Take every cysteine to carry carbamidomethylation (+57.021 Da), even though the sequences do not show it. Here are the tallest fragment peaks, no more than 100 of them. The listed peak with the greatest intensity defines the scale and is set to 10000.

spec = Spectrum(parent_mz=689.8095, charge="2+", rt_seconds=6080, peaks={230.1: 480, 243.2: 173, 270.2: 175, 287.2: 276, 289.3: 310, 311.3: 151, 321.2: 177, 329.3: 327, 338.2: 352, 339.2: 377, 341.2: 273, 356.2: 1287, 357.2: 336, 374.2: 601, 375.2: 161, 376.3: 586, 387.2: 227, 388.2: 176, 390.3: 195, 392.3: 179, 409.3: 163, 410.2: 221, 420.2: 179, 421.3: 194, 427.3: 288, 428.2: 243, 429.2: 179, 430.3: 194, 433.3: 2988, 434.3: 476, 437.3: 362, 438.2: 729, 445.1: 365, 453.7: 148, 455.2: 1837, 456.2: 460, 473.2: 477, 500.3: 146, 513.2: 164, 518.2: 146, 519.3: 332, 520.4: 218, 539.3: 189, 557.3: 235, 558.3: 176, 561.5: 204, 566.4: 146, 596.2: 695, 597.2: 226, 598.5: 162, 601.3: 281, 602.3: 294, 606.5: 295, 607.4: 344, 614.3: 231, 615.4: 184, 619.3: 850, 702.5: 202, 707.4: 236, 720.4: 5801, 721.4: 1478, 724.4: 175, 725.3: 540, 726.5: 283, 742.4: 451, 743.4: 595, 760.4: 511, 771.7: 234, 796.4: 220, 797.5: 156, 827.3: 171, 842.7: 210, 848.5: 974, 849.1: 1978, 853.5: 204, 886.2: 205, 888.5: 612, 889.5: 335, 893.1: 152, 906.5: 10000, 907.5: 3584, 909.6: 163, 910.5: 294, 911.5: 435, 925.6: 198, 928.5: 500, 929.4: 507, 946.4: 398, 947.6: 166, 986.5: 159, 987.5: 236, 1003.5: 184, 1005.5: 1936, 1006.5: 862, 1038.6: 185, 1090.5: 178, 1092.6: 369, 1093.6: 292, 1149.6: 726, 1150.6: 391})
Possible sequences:
* NDGSVWTWGSGGR: confident
Mods: none | Formula: C59H83N19O20 | Precursor error: -1.3 ppm | Share of listed intensity explained: 68% | Cleavages seen: 9 of 12 | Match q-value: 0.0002 | Source protein: UVB-resistance protein (B9G79_06835, A0A1Z3N779) | Taxon: Bdellovibrio bacteriovorus
Assigned peaks: y3 +GGR 289.3; y4 +S 376.3; y5 +G 433.3; y6 +W 619.3; y7 +T 720.4; y8 +W 906.5; y9 +V 1005.5; y10 +S 1092.6; y11 +G 1149.6; b2 +ND 230.1; b3 +G 287.2; b4 +S 374.2; b5 +V 473.2; b7 +WT 760.4; b8 +W 946.4; y6-H2O 601.3; y6-NH3 602.3; y8-H2O 888.5; y9-H2O 987.5; b4-H2O 356.2; b5-H2O 455.2; b7-H2O 742.4; b7-NH3 743.4; b8-H2O 928.5; b8-NH3 929.4; b4 M+1 375.2; y5 M+1 434.3; y7 M+1 721.4; y8 M+1 907.5; b8 M+1 947.6; y9 M+1 1006.5; y10 M+1 1093.6; y11 M+1 1150.6

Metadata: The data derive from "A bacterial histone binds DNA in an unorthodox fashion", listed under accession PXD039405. Sample conditions: organism: Bdellovibrio bacteriovorus; material: cells; extract: sucrose gradient top fraction (soluble cytosolic proteins); method: LTQ Orbitrap Velos, CID, 120 min stepped gradient. Proteolysis was carried out with trypsin. Fragmented using CID. Fragments were measured at unit resolution, so match them within 0.5 m/z.